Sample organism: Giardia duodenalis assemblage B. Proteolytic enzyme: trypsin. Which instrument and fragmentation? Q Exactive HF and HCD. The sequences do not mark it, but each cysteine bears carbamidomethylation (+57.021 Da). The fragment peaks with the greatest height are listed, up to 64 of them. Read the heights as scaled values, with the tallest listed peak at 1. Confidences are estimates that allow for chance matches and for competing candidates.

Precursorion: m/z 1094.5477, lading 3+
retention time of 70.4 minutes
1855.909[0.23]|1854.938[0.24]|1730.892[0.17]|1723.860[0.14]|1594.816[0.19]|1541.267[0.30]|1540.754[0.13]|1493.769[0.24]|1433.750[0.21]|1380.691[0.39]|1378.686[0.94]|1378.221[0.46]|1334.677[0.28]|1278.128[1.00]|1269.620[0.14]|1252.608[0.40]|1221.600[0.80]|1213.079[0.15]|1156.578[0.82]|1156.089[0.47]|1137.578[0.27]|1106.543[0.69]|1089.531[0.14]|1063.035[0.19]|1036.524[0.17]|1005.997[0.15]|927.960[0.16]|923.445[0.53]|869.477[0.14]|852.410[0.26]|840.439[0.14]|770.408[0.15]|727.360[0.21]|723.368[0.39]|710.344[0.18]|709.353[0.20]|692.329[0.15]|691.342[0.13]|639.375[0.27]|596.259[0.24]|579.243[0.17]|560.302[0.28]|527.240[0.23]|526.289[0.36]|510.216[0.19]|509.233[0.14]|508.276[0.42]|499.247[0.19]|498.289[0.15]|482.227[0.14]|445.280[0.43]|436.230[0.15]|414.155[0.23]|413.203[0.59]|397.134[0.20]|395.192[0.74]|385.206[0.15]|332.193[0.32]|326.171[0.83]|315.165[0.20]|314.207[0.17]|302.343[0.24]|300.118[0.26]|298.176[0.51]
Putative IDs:
1) NSPDISIIMVSNGVMETIKDTIAEYDLQGK	0.99
Theoretical neutral mass: 3280.6207 Da | Bond coverage: 24 of 29 | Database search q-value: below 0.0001 | Observed mass: 3280.621 Da
Fragment annotation: {"332.193": "y3", "445.280": "y4", "560.302": "y5", "723.368": "y6", "852.410": "y7", "923.445": "y8", "1036.524": "y9", "1137.578": "y10", "1252.608": "y11", "1380.691": "y12", "1493.769": "y13", "1594.816": "y14", "1723.860": "y15", "1854.938": "y16", "927.960": "y16(2+)", "1005.997": "y18(2+)", "1063.035": "y19(2+)", "1106.543": "y20(2+)", "1156.089": "y21(2+)", "1221.600": "y22(2+)", "1278.128": "y23(2+)", "1334.677": "y24(2+)", "1378.221": "y25(2+)", "1540.754": "y28(2+)", "414.155": "b4", "527.240": "b5", "727.360": "b7", "840.439": "b8", "315.165": "y3-17", "1213.079": "y22-17(2+)", "1269.620": "y23-17(2+)", "397.134": "b4-17", "509.233": "b5-18", "510.216": "b5-17", "596.259": "b6-18", "709.353": "b7-18", "710.344": "b7-17", "499.247": "a5", "300.118": "int(SPD)", "314.207": "int(ISI)", "326.171": "int(PDI)", "413.203": "int(SPDI)", "526.289": "int(PDISI)", "1541.267": "y28(2+) M+1"}